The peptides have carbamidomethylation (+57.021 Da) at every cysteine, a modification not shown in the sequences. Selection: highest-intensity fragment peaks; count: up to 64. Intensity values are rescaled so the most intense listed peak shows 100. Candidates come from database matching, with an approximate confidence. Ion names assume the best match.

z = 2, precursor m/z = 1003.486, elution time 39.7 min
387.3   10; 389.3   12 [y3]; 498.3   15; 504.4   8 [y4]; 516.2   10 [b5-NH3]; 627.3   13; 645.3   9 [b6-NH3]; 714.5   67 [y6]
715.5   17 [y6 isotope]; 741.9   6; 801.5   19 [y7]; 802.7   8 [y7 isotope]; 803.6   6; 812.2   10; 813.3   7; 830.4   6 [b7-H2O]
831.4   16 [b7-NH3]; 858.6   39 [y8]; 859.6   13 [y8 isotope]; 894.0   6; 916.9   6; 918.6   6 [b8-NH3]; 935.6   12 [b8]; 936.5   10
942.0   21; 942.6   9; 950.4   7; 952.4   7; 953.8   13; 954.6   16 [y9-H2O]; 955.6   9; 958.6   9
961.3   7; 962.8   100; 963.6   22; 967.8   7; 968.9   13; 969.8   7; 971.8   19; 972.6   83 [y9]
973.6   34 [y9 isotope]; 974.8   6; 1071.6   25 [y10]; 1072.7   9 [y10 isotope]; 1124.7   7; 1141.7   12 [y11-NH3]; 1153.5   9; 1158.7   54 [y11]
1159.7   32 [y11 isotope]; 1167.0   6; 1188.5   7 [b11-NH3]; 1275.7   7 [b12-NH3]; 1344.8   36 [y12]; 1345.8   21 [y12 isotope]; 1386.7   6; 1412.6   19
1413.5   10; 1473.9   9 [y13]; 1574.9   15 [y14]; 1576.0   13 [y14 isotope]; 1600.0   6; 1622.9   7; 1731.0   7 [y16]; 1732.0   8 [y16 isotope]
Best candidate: QM[Oxidation]GVTEWSVNGSPIDTLR
P(correct): 0.99
Molecular formula: C85H136N24O30S
Monoisotopic mass: 2004.9575 Da
Matched intensity: 60%
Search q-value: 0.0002
Protein: Protein Wiz (WIZ, O95785)
Taxon: Homo sapiens
Measured neutral mass: 2004.957 Da
Order not shown by the fragments: Q1-M2, G3-V4, P13-I14, T16-R18

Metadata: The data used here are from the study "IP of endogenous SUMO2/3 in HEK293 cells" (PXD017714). Origin (species): Homo sapiens. Sample details: strain: HEK293 Flp-In T-REx; material: cells; genotype: tetracycline-inducible BirA*-glucocorticoid receptor (wild type GR); treatment: vehicle (ethanol); time: 2 h; temperature: 37 °C (no heat shock); extract: SUMO2/3 immunoprecipitation. Protease: trypsin. Instrument and fragmentation method: LTQ Orbitrap Elite, CID. The fragment scans are low resolution (about ±0.5 m/z).